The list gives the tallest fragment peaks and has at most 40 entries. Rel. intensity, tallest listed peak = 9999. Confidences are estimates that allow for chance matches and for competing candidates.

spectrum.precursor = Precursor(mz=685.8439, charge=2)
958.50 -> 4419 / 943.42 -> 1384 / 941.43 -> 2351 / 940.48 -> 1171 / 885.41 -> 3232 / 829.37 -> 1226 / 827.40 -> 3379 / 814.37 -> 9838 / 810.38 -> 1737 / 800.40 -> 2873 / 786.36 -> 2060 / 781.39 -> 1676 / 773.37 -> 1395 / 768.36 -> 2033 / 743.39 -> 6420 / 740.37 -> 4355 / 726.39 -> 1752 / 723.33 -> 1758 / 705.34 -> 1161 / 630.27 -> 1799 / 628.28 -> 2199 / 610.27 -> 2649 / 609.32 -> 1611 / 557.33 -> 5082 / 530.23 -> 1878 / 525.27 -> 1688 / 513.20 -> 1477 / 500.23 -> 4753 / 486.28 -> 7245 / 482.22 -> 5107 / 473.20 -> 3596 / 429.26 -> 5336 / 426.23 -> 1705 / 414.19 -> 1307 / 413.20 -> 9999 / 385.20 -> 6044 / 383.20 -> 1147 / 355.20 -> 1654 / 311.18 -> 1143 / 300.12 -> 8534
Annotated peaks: 429.26 [y4+], 486.28 [y5+], 557.33 [y6+], 743.39 [y7+], 958.50 [y9+], 300.12 [b3+], 413.20 [b4+], 500.23 [b5+], 628.28 [b6+], 814.37 [b7+], 885.41 [b8+], 940.48 [y9-H2O+], 941.43 [y9-NH3+], 482.22 [b5-H2O+], 610.27 [b6-H2O+], 385.20 [a4+], 786.36 [a7+], 355.20 [int(GPLS)], 473.20 [int(SQWA)]
Leading candidate: (+42.01)-AADISQWAGPLSL, 99%
Modifications: acetylation on the N-terminus
Elemental formula: C62H95N15O20
Calculated monoisotopic mass: 1369.6878 Da
Precursor error: -10.6 ppm
Matched intensity: 70%
Bonds covered: 7 of 12
Organism: Rattus norvegicus
Precursor neutral mass: 1369.673 Da

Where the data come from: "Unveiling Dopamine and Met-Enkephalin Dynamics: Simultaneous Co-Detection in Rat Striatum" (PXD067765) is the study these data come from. Organism(s): Rattus norvegicus. Experimental condition: material: striatal slice releasate; extract: C18 microbead capture. Digestion protocol: none (no protease). Instrument | timsTOF Pro 2.